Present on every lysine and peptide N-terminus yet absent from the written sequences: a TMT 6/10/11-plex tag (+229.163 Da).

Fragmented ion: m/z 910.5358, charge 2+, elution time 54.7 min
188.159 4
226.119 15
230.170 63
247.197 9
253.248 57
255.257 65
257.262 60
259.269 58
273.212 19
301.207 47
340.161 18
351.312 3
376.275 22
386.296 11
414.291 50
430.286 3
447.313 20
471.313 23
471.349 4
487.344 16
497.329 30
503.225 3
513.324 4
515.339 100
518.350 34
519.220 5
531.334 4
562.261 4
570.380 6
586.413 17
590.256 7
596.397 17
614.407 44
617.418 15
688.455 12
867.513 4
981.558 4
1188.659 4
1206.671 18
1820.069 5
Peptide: no reliable match

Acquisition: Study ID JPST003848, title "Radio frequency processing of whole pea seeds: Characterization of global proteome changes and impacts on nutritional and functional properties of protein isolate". Taxonomy: Lathyrus oleraceus subsp. oleraceus. Recorded for this sample: material: seed protein isolate. Digest: trypsin. Instrument = Q Exactive.